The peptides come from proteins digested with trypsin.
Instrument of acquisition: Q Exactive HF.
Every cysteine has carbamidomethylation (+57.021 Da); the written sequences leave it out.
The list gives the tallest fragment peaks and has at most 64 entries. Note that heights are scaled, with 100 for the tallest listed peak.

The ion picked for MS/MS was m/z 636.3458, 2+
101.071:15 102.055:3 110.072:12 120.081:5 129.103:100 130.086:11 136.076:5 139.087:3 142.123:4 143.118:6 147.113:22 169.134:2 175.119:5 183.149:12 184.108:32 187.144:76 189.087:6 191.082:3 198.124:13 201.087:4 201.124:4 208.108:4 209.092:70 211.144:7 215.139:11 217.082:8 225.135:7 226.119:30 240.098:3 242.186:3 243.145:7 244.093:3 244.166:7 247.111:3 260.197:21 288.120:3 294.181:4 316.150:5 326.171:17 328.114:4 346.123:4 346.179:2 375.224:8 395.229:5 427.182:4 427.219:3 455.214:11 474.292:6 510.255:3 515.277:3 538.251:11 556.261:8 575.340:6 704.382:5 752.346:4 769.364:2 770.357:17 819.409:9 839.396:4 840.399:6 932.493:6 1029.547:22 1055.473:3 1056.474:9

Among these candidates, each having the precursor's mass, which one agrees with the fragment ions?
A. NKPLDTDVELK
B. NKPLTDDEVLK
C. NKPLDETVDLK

NKPLDETVDLK, listed as C.

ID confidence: 99%
Peak labels: 147.113 [y1], 260.197 [y2], 375.224 [y3], 474.292 [y4], 575.340 [y5], 704.382 [y6], 819.409 [y7], 932.493 [y8], 1029.547 [y9], 515.277 [y9 2+], 243.145 [b2], 129.103 [y1-H2O], 130.086 [y1-NH3], 242.186 [y2-H2O], 225.135 [b2-H2O], 226.119 [b2-NH3], 316.150 [int. TVD], 326.171 [int. PLD], 328.114 [int. DET-H2O], 346.123 [int. DET], 455.214 [int. PLDE], 556.261 [int. PLDET], 102.055 [Imm-E]